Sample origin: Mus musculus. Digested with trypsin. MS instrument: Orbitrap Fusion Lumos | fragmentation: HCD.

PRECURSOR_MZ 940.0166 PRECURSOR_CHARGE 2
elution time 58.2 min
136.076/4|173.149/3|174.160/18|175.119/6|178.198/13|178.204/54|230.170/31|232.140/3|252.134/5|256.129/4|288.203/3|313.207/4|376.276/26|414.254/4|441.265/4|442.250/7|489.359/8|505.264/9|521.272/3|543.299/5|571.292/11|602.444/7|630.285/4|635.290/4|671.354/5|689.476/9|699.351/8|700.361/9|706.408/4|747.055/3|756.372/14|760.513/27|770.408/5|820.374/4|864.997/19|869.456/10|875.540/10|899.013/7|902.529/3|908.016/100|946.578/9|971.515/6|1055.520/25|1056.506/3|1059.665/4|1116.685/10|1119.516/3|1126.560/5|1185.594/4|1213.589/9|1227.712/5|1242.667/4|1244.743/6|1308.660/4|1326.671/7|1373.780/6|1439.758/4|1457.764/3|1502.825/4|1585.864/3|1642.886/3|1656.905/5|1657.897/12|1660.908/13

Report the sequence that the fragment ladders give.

The neutral mass is 1878.019 Da for the 2+ precursor at m/z 940.0166.

y series, C-terminal residue first, counted from water plus a proton (19.018):
y1 376.276: +357.258 = K(+229.16)
y2 489.359: +113.083 = L/I
y3 602.444: +113.085 = L/I
y4 689.476: +87.032 = S
y5 760.513: +71.037 = A
y6 875.540: +115.027 = D
y7 946.578: +71.038 = A
y8 1059.665: +113.087 = L/I
y9 1116.685: +57.020 = G
y10 1244.743: +128.058 = Q
y11 1373.780: +129.037 = E
y12 1502.825: +129.045 = E
Beyond the last y ion, up to the whole peptide (MH+): 376.20 = M(+15.99) with the terminal +229.16

From a start of one proton (1.007), the b ions read from the N-terminal end:
b ion 635.290: +634.283 = residues not identified by this step
b ion 820.374: +185.084 = a mass that would fit A + N, or G + Q
b ion 1119.516: +299.142 = residues not identified by this step

The peptide matched here is [TMT6plex]-M[Oxidation]EEQGLADASLLK[TMT6plex]; its mass is calculated as 1878.017 Da. The ladders do not distinguish L from I.

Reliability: 99%
Fragment ions: {"p-CH4SO²⁺": 908.016, "tag ion": 230.170, "y5": 760.513, "y1": 376.276, "b8-CH4SO": 1055.520, "b5-CH4SO": 756.372, "b3-CH4SO": 571.292, "y6": 875.540, "b6-CH4SO": 869.456, "y9": 1116.685, "b10-CH4SO": 1213.589, "y4": 689.476, "y7": 946.578, "y2": 489.359, "b4-CH4SO": 699.351, "y3": 602.444, "b2-CH4SO": 442.250, "b11-CH4SO": 1326.671, "y11": 1373.780, "y10": 1244.743, "b9-CH4SO": 1126.560, "y10-NH3": 1227.712, "y12": 1502.825, "b5": 820.374, "b12-CH4SO": 1439.758, "b3": 635.290, "y8": 1059.665, "b8": 1119.516}